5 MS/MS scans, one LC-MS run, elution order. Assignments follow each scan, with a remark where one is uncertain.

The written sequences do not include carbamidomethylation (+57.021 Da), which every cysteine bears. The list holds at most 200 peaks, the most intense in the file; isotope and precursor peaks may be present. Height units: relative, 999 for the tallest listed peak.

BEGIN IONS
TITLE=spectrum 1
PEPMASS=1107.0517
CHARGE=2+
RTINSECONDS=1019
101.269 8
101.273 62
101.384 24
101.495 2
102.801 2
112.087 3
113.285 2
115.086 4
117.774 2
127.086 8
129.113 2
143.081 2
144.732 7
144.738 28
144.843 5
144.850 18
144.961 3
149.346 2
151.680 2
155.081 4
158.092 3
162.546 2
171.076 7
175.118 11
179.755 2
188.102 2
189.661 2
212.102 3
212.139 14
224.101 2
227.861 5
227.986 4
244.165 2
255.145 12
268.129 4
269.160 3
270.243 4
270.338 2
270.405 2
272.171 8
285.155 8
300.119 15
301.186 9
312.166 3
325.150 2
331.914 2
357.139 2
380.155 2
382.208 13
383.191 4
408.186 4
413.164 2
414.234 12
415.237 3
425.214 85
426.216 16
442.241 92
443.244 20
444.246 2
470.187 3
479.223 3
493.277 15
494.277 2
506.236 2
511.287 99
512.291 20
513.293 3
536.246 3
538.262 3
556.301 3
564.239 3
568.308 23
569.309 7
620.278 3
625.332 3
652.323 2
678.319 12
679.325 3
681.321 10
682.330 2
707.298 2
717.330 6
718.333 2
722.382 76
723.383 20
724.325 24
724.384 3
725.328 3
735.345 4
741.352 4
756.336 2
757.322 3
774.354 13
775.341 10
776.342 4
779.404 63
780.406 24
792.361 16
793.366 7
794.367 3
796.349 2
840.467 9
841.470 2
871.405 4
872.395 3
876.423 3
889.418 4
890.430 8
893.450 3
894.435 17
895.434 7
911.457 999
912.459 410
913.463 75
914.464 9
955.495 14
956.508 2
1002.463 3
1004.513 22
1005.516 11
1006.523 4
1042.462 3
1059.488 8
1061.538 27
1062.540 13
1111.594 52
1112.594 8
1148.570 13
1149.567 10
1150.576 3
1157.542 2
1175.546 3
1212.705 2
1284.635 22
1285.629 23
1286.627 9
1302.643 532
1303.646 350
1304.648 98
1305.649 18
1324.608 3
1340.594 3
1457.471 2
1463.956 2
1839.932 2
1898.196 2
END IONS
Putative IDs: unknown
Measured neutral mass: 2212.089 Da

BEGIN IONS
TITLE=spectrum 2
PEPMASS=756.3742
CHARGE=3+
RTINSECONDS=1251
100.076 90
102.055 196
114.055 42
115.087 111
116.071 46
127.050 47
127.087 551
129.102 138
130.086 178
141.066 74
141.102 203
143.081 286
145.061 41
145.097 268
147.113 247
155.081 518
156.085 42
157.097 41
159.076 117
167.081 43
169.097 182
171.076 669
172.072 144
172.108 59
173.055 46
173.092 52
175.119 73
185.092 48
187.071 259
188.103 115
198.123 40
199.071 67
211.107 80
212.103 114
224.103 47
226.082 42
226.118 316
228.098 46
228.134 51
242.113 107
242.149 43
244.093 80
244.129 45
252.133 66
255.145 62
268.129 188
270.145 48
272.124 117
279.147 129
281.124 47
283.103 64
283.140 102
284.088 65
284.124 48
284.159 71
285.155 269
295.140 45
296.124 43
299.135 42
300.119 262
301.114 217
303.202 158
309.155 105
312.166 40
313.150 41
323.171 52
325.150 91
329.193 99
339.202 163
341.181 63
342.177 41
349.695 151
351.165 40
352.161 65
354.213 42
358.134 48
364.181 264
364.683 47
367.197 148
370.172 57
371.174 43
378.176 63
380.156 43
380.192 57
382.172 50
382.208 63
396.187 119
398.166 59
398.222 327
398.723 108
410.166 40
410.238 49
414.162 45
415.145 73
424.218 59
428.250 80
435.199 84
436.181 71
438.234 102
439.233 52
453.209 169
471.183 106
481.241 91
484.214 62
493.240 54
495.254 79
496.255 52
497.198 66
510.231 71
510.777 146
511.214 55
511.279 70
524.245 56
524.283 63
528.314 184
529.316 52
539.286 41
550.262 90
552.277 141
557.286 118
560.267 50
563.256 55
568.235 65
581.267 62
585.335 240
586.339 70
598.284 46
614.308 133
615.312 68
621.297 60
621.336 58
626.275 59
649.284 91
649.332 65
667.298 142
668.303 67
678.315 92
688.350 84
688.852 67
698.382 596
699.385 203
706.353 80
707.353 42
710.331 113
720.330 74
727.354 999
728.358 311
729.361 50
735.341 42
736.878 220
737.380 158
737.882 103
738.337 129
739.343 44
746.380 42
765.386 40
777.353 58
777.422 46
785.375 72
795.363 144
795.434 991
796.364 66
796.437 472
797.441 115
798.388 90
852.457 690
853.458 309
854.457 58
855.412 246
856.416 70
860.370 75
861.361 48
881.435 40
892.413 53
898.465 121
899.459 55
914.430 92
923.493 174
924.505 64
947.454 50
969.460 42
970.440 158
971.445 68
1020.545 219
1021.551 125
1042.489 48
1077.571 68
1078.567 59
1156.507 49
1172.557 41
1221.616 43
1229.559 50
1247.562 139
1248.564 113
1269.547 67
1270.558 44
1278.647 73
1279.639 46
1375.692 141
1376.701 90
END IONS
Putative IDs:
  GEGGPP(ox)GVAGPPGGSGPAGPP(ox)GPQGVK (70%)
  another sequence or form (30%)
Measured neutral mass: 2266.101 Da
Interpreted peaks:
imm(E): 102.055
y1-H2O: 129.102
y1-NH3: 130.086
y1: 147.113
a2: 159.076
b2: 187.071
internal GGP: 212.103
internal SGP-H2O: 224.103
b3-H2O: 226.082
internal AGP: 226.118
internal GVA: 228.134
internal SGP: 242.113
b3: 244.093
internal GPP: 252.133
internal GPP(ox): 268.129
internal P(ox)GV: 270.145
b4-H2O: 283.103
internal GPQ: 283.140
internal QGV: 285.155
internal PGGS: 299.135
b4: 301.114
y3: 303.202
internal GPPG: 309.155
internal SGPA: 313.150
internal AGPP: 323.171
internal GGPP(ox): 325.150
y7-NH3(2+): 341.181
y7(2+): 349.695
internal PP(ox)GV: 367.197
a5: 370.172
b5-H2O: 380.156
internal PQGV: 382.208
internal P(ox)GPQ: 396.187
b5: 398.166
y8(2+): 398.222
y8(2+) iso1: 398.723
internal PP(ox)GVA: 438.234
internal P(ox)GPQG: 453.209
internal PP(ox)GPQ: 493.240
internal PP(ox)GVAG: 495.254
internal PP(ox)GVAG iso1: 496.255
y11(2+): 510.777
b6: 511.214
y11(2+) iso1: 511.279
y5: 528.314
y5 iso1: 529.316
y12(2+): 539.286
internal PP(ox)GPQG: 550.262
internal P(ox)GPQGV: 552.277
b7: 568.235
y6: 585.335
y6 iso1: 586.339
b8: 667.298
b8 iso1: 668.303
y16(2+): 688.350
y16(2+) iso1: 688.852
y7: 698.382
y7 iso1: 699.385
b9-H2O: 720.330
y17(2+): 736.878
y17(2+) iso1: 737.380
y17(2+) iso2: 737.882
b9: 738.337
b9 iso1: 739.343
y18(2+): 765.386
b10-H2O: 777.353
b10: 795.363
y8: 795.434
b10 iso1: 796.364
y8 iso1: 796.437
y8 iso2: 797.441
y9: 852.457
y9 iso1: 853.458
y9 iso2: 854.457
b11: 892.413
y10: 923.493
y10 iso1: 924.505
y11: 1020.545
y11 iso1: 1021.551
y12: 1077.571
y12 iso1: 1078.567
y14: 1221.616
b16-H2O: 1229.559
b16: 1247.562
b16 iso1: 1248.564
y15: 1278.647
y16: 1375.692
y16 iso1: 1376.701

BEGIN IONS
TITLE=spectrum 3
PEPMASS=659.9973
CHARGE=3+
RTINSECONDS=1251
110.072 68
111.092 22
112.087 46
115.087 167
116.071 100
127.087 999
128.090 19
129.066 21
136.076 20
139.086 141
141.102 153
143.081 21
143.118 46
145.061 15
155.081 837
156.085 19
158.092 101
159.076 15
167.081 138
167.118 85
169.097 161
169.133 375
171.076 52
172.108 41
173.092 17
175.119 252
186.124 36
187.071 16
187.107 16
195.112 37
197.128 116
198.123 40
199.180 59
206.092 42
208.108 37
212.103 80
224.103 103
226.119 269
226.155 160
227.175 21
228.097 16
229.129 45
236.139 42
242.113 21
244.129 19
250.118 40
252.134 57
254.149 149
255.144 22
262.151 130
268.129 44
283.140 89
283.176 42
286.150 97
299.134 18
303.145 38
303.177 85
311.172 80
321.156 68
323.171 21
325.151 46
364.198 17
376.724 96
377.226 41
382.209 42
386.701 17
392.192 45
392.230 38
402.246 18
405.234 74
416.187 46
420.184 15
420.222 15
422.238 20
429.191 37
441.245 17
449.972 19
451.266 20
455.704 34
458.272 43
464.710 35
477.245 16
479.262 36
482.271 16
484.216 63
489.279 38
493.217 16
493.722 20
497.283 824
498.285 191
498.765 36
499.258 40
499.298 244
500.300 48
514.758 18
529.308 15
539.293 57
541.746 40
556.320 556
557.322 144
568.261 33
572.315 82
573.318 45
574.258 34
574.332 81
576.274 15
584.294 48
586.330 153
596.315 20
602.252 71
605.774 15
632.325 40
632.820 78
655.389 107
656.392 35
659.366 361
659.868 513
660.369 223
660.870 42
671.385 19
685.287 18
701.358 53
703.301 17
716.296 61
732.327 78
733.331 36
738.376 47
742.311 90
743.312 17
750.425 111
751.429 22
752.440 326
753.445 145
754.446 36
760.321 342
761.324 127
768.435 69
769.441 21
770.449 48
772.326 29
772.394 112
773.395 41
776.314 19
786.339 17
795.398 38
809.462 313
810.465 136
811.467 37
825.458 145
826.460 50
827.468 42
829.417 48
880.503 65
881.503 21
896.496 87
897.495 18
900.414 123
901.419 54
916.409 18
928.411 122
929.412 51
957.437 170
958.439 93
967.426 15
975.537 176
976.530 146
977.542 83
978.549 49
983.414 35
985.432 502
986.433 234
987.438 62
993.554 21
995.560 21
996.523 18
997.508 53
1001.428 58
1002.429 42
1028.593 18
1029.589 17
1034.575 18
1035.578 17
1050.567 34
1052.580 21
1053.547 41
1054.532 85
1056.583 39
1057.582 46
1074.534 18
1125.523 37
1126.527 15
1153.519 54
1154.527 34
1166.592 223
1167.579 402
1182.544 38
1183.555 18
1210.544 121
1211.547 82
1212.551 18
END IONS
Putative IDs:
  SGDRGETGPAGPAGP(ox)VGPVGAR (70%)
  another sequence or form (30%)
Measured neutral mass: 1976.970 Da
Interpreted peaks:
imm(R-NH3): 112.087
b2: 145.061
y1-NH3: 158.092
y1: 175.119
internal GPA: 226.119
y2-NH3: 229.129
internal AGP(ox): 242.113
internal VGP: 254.149
internal GPAG: 283.140
y3-NH3: 286.150
y3: 303.177
internal GPVG: 311.172
internal PAGP: 323.171
y4: 402.246
b4: 416.187
b9-H2O(2+): 420.184
b9(2+): 429.191
b10-H2O(2+): 455.704
b10(2+): 464.710
y5-NH3: 482.271
b11-H2O(2+): 484.216
b11(2+): 493.217
y5: 499.298
y5 iso1: 500.300
y6-NH3: 539.293
b12(2+): 541.746
y6: 556.320
y6 iso1: 557.322
b13-H2O(2+): 568.261
a6: 574.258
b6: 602.252
b14(2+): 605.774
y7: 655.389
y7 iso1: 656.392
b7-H2O: 685.287
b7: 703.301
a8: 732.327
a8 iso1: 733.331
b8-H2O: 742.311
b8-H2O iso1: 743.312
b8: 760.321
b8 iso1: 761.324
y8: 768.435
y8 iso1: 769.441
y9: 825.458
y9 iso1: 826.460
y9 iso2: 827.468
y10: 896.496
y10 iso1: 897.495
a10: 900.414
a10 iso1: 901.419
b10: 928.411
b10 iso1: 929.412
a11: 957.437
a11 iso1: 958.439
b11-H2O: 967.426
b11: 985.432
b11 iso1: 986.433
b11 iso2: 987.438
y11: 993.554
y12: 1050.567
a13: 1125.523
a13 iso1: 1126.527
b13: 1153.519
b13 iso1: 1154.527
a14: 1182.544
a14 iso1: 1183.555
b14: 1210.544
b14 iso1: 1211.547
b14 iso2: 1212.551

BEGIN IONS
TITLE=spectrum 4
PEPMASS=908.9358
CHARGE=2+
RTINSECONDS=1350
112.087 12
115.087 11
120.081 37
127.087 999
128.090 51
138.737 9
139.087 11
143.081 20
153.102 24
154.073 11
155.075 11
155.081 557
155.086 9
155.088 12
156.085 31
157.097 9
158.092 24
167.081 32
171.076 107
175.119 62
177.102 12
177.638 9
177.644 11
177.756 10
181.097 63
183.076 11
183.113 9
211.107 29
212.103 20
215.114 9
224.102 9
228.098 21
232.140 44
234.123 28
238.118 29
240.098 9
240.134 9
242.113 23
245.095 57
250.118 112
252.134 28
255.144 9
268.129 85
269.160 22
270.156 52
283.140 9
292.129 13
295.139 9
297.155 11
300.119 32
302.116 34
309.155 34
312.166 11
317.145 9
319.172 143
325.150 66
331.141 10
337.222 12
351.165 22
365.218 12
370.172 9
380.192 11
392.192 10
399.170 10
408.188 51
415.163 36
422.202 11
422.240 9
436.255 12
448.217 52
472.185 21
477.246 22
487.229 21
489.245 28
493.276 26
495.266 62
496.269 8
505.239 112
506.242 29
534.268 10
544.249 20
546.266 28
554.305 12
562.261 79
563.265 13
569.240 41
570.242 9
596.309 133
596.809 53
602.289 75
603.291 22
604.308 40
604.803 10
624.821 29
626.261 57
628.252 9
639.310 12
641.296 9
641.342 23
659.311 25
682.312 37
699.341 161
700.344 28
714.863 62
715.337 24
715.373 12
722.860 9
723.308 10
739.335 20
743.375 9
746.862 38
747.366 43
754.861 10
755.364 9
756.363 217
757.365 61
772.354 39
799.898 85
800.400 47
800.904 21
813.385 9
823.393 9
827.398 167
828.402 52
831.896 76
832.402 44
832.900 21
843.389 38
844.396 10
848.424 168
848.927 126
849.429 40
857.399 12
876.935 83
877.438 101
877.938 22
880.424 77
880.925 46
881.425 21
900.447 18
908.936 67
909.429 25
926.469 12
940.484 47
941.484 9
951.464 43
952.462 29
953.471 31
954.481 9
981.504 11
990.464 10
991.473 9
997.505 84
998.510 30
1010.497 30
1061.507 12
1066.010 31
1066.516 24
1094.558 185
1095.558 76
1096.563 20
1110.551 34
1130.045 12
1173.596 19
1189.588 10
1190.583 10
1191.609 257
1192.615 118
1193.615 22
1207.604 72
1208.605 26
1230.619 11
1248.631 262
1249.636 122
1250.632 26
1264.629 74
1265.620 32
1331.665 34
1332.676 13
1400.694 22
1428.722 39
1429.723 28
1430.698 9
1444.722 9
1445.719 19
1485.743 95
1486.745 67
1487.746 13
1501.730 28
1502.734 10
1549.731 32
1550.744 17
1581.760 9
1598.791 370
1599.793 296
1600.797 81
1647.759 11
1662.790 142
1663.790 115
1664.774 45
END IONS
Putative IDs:
  GPP(ox)GPM(ox)GPPGLAGPPGESGR (65%)
  GPP(ox)GP(ox)MGPPGLAGPPGESGR (25%)
The peaks do not settle the modification site.
Protein match: Collagen alpha-1(I) chain (COL1A1, P02452)
Protein's organism: Homo sapiens
Measured neutral mass: 1815.857 Da
Interpreted peaks for the first candidate:
imm(R-NH3): 112.087
a2: 127.087
a2 iso1: 128.090
internal P(ox)G-CO: 143.081
b2: 155.081
b2 iso1: 156.085
y1-NH3: 158.092
internal P(ox)G: 171.076
y1: 175.119
internal PP(ox)-CO: 183.113
internal PP(ox): 211.107
y2-NH3: 215.114
y2: 232.140
a3: 240.134
internal PM(ox): 245.095
b3-H2O: 250.118
internal GPP: 252.134
b3: 268.129
a4: 297.155
internal GPM(ox): 302.116
internal GPPG: 309.155
y3: 319.172
b4: 325.150
internal PPGL: 365.218
internal PM(ox)GP: 399.170
internal P(ox)GPM(ox): 415.163
b5: 422.202
internal PPGLA: 436.255
y4: 448.217
internal P(ox)GPM(ox)G: 472.185
y5-H2O: 487.229
internal PPGLAG: 493.276
y5: 505.239
y5 iso1: 506.242
b7-CH4SO: 562.261
b7-CH4SO iso1: 563.265
b6: 569.240
b6 iso1: 570.242
y13(2+): 596.309
y13(2+) iso1: 596.809
y6: 602.289
y6 iso1: 603.291
y14(2+): 624.821
b7: 626.261
b8-CH4SO: 659.311
y7-NH3: 682.312
y7: 699.341
y7 iso1: 700.344
y16-CH4SO(2+): 714.863
b8: 723.308
y8-NH3: 739.335
y16(2+): 746.862
y16(2+) iso1: 747.366
y8: 756.363
y8 iso1: 757.365
y18-CH4SO(2+): 799.898
y18-CH4SO(2+) iso1: 800.400
y18-CH4SO(2+) iso2: 800.904
b10-CH4SO: 813.385
y9: 827.398
y9 iso1: 828.402
y18(2+): 831.896
y18(2+) iso1: 832.402
y18(2+) iso2: 832.900
y19-CH4SO(2+): 848.424
y19-CH4SO(2+) iso1: 848.927
y19-CH4SO(2+) iso2: 849.429
p-CH4SO(2+): 876.935
p-CH4SO(2+) iso1: 877.438
p-CH4SO(2+) iso2: 877.938
y19(2+): 880.424
y19(2+) iso1: 880.925
y19(2+) iso2: 881.425
p(2+): 908.936
b11-CH4SO: 926.469
y10: 940.484
y10 iso1: 941.484
b11: 990.464
b11 iso1: 991.473
y11: 997.505
y11 iso1: 998.510
b12: 1061.507
y12: 1094.558
y12 iso1: 1095.558
y12 iso2: 1096.563
y13-H2O: 1173.596
y13: 1191.609
y13 iso1: 1192.615
y13 iso2: 1193.615
y14-H2O: 1230.619
y14: 1248.631
y14 iso1: 1249.636
y14 iso2: 1250.632
y15-CH4SO: 1331.665
y15-CH4SO iso1: 1332.676
y16-CH4SO: 1428.722
y16-CH4SO iso1: 1429.723
y17-CH4SO: 1485.743
y17-CH4SO iso1: 1486.745
y17-CH4SO iso2: 1487.746
y17: 1549.731
y17 iso1: 1550.744
y18-CH4SO: 1598.791
y18-CH4SO iso1: 1599.793
y18-CH4SO iso2: 1600.797
y18: 1662.790
y18 iso1: 1663.790

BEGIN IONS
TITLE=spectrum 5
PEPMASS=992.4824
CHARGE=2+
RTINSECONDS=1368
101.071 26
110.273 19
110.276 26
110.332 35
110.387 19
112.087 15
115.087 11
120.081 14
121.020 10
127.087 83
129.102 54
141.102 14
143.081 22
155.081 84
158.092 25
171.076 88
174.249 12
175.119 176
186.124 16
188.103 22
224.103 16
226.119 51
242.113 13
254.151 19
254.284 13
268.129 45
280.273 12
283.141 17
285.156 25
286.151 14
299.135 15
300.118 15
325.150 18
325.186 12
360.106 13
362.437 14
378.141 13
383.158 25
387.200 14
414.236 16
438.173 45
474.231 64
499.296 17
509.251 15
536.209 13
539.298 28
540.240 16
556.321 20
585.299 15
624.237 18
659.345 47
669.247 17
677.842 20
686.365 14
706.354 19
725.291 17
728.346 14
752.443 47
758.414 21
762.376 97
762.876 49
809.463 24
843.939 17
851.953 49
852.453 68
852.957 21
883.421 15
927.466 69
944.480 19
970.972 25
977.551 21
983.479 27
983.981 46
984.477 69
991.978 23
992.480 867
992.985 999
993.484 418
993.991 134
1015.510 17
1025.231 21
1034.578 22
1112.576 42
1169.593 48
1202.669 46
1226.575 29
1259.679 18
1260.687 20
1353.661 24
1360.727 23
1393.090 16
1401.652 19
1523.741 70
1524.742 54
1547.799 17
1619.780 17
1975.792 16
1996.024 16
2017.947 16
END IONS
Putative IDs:
  SGDRGETGPAGPAGPVGPVGAR and a sodium ion in place of a proton (+21.982 Da), position not fixed by the fragments (90%)
Protein match: Collagen alpha-1(I) chain (COL1A1, P02452)
Protein's organism: Homo sapiens
Measured neutral mass: 1982.950 Da
Interpreted peaks:
imm(R-NH3): 112.087
y1-NH3: 158.092
y1: 175.119
internal GPA: 226.119
internal GPV: 254.151
internal GPAG: 283.141
y3-NH3: 286.151
internal AGPV: 325.186
b4: 438.173
y5: 499.296
y6-NH3: 539.298
y6: 556.321
b6: 624.237
b7: 725.291
y8: 752.443
y9: 809.463
y19(2+): 851.953
y19(2+) iso1: 852.453
y19(2+) iso2: 852.957
y11: 977.551
p-H2O(2+): 983.479
p-NH3(2+): 983.981
p-NH3(2+) iso1: 984.477
p(2+): 992.480
p(2+) iso1: 992.985
p(2+) iso2: 993.484
p(2+) iso3: 993.991
y12: 1034.578
y14: 1202.669
y15: 1259.679
y15 iso1: 1260.687
y16: 1360.727

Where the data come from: Source organism: Homo sapiens. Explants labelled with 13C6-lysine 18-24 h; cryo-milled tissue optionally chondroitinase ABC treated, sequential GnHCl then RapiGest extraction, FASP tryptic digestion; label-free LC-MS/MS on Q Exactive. Experimental condition: material: Dupuytren's cord explant tissue; clinical group: Dupuytren's disease. Proteolysis was carried out with trypsin. The measurements were made on Q Exactive.